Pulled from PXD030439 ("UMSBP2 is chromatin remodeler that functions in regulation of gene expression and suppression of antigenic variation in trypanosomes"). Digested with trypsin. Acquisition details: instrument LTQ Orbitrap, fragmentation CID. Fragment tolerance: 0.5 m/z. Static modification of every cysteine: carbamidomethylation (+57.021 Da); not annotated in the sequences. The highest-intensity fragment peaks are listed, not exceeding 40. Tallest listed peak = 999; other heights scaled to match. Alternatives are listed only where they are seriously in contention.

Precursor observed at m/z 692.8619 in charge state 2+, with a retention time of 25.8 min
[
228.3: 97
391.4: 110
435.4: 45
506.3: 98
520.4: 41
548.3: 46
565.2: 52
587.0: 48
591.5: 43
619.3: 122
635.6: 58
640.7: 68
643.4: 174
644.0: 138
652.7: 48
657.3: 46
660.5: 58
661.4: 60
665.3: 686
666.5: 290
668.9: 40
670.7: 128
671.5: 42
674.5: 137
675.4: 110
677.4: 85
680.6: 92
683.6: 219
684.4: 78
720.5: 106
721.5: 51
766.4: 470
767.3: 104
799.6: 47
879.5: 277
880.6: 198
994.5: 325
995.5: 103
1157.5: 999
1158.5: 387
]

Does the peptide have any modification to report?
No reportable modification.

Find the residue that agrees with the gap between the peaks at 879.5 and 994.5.
The observed gap, 115.0, agrees with the residue mass of aspartate (D), 115.0.

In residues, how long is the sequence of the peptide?
11 amino acid residues.

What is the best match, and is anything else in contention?
VKYDLTPYTER (0.99)

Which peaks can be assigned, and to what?
y5 (665.3); y6 (766.4); y7 (879.5); y8 (994.5); y9 (1157.5); y10(2+) (643.4); b2 (228.3); b3 (391.4); b4 (506.3); b5 (619.3); b6 (720.5); b7-H2O (799.6); precursor-H2O(2+) (683.6); y5+i (666.5); b6+i (721.5); y6+i (767.3); y7+i (880.6); y8+i (995.5); y9+i (1158.5)

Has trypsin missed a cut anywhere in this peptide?
1 left uncut: after K2.